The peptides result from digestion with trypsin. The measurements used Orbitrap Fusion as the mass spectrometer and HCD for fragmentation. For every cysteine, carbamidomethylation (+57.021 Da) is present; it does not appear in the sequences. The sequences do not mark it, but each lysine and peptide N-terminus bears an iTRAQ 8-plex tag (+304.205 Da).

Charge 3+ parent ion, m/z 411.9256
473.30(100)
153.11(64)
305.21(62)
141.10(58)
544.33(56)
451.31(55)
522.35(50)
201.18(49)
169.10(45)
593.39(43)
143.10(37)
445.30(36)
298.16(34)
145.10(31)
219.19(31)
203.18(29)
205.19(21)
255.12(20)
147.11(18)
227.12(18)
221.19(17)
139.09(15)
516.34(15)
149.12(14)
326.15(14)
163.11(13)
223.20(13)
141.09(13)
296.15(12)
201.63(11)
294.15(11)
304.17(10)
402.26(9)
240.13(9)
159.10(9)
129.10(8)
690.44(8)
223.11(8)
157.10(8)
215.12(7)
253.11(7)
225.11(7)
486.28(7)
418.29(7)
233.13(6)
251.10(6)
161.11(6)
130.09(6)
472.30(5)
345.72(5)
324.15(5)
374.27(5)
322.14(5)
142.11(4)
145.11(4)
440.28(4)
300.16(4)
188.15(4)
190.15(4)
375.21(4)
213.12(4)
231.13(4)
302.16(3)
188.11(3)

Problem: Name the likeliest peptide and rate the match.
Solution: PAAPAAK (85%)

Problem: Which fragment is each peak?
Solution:
473.30 → b(2)
305.21 → cleaved tag
544.33 → b(3)
451.31 → y(1)
522.35 → y(2)
593.39 → y(3)
445.30 → a(2)
516.34 → a(3)
402.26 → b(1)
690.44 → y(4)
345.72 → y(4)^2+
374.27 → a(1)

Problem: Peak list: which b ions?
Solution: b1, b2 and b3.

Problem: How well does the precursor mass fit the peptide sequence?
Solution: Compared with the calculated m/z (411.9307), the error amounts to -12.3 ppm.